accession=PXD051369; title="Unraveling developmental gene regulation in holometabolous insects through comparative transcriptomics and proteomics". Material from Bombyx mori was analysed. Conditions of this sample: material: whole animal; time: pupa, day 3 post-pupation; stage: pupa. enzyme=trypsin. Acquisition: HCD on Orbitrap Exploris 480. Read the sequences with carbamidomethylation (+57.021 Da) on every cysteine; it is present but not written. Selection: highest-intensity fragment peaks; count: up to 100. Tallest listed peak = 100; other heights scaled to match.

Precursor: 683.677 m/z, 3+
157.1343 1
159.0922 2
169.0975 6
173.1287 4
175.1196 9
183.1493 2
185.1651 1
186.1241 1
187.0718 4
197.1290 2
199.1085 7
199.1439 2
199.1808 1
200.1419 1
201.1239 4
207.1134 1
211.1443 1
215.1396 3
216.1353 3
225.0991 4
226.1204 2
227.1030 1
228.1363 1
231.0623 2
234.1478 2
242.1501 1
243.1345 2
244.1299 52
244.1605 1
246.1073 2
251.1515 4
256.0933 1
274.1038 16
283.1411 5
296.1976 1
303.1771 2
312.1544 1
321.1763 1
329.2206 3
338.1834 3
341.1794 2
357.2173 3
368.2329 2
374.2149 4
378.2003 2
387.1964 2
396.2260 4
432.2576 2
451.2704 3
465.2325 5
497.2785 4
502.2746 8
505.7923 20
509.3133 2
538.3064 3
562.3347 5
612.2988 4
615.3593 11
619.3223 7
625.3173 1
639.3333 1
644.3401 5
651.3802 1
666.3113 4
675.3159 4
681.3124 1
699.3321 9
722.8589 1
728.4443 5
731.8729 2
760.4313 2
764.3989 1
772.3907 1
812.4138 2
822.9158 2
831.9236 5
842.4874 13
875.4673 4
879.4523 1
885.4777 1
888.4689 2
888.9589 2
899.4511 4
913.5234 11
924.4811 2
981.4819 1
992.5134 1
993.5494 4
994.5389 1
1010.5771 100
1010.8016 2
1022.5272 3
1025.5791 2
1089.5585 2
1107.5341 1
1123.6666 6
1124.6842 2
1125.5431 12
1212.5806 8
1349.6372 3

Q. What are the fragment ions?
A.
216.1353,y2-18
234.1478,y2
246.1073,a3
256.0933,b3-18
274.1038,b3
321.1763,y3
338.1834,LHS internal
378.2003,y4
451.2704,SILH internal
465.2325,y5
612.2988,y6
666.3113,y13-18^2
675.3159,y13^2
681.3124,y7-18
699.3321,y7
722.8589,y14-18^2
731.8729,y14^2
812.4138,y8
822.9158,y16-18^2
831.9236,y16^2
879.4523,y17-18^2
888.4689,y17^2
899.4511,y9
924.4811,b9
981.4819,y19^2
1107.5341,y11-18
1125.5431,y11
1212.5806,y12
1349.6372,y13

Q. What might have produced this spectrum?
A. SGELSILHSPESLSFSGSSK (confidence 99%)

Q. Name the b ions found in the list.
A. b3 and b9.

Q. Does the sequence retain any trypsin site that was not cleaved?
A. It has none.